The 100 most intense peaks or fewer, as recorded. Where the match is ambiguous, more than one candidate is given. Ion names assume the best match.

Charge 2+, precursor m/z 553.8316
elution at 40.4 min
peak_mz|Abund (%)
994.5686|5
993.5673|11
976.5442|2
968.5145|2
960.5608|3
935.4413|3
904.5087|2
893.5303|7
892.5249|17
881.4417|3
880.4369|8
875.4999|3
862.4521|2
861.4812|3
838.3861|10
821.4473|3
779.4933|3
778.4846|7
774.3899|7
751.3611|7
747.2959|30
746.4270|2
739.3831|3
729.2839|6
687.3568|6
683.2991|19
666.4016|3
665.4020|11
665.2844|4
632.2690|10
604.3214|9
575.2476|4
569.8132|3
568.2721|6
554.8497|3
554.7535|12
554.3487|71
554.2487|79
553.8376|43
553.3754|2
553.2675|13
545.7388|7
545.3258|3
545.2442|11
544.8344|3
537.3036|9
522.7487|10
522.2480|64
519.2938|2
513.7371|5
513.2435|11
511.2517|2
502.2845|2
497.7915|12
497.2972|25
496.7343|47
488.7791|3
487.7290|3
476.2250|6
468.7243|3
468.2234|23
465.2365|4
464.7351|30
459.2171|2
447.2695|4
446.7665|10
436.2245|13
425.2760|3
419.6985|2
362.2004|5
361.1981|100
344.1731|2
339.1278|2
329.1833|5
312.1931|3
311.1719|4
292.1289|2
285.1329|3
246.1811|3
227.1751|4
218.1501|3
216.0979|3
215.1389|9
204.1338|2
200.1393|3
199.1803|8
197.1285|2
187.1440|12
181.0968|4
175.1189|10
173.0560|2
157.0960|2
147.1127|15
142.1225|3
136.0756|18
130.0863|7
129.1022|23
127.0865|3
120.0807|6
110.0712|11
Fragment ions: [(147.1127, "y1"), (246.1811, "y2"), (537.3036, "y4"), (665.4020, "y5"), (778.4846, "y6"), (892.5249, "y7"), (446.7665, "y7++"), (993.5673, "y8"), (497.2972, "y8++"), (215.1389, "b2"), (329.1833, "b3"), (861.4812, "b7"), (960.5608, "b8"), (129.1022, "y1-H2O"), (130.0863, "y1-NH3"), (519.2938, "y4-H2O"), (875.4999, "y7-NH3"), (976.5442, "y8-NH3"), (488.7791, "y8-NH3++"), (197.1285, "b2-H2O"), (311.1719, "b3-H2O"), (187.1440, "a2"), (544.8344, "p-H2O++"), (545.3258, "p-NH3++"), (136.0756, "immonium Y"), (447.2695, "y7++ M+1"), (666.4016, "y5 M+1"), (779.4933, "y6 M+1"), (893.5303, "y7 M+1"), (994.5686, "y8 M+1")]
Peptide matches: {"ITNLKYQVK": "very high, 99%"}
Calculated mass: 1105.6495 Da | Explained intensity: 22% | Bond coverage: 7 of 8 | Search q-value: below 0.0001 | Observed mass: 1105.649 Da

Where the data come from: The protein sample was treated with trypsin for digestion. The measurements used Orbitrap Exploris 480 as the mass spectrometer and HCD for fragmentation.